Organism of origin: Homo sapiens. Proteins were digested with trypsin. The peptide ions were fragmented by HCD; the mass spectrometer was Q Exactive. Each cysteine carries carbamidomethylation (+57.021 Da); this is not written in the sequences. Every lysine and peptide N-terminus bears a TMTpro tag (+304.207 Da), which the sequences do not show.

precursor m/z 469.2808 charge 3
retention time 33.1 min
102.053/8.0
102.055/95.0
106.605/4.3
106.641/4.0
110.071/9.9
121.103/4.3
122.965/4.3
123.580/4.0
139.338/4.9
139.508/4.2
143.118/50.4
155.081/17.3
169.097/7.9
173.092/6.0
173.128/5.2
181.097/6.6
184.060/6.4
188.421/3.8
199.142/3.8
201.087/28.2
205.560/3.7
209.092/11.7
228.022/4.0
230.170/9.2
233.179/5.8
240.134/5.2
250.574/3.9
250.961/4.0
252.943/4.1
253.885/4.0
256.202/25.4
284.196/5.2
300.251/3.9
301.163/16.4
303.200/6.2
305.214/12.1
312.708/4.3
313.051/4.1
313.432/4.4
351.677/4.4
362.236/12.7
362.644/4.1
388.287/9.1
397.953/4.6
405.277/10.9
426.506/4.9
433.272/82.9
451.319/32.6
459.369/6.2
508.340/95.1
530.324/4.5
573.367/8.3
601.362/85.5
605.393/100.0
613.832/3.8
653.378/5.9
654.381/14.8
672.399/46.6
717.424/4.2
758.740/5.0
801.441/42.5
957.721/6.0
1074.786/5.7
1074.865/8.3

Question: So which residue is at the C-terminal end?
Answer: K, lysine.

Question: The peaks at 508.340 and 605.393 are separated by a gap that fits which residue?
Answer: The interval measures 97.053 and matches proline (P), residue mass 97.053.

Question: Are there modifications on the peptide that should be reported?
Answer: The answer is no.

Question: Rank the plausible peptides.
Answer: {"GAPAAEPGK": "secure"}

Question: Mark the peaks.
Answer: 102.055 -> imm. E, 155.081 -> int PG, 169.097 -> int AP, 173.092 -> int AE-CO, 201.087 -> int AE, 240.134 -> int APA, 303.200 -> y3^2, 305.214 -> intact tag, 362.236 -> b1, 405.277 -> a2, 433.272 -> b2, 451.319 -> y1, 508.340 -> y2, 530.324 -> b3, 573.367 -> a4, 601.362 -> b4, 605.393 -> y3, 672.399 -> b5, 801.441 -> b6

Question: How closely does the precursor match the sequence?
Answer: Calculated m/z: 469.2813; error: -1.2 ppm.

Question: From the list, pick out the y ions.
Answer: y1, y2 and y3.

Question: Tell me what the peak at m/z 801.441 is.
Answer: m/z 801.441 is due to b6, that is, the first 6 residues (GAPAAE), charge 1+.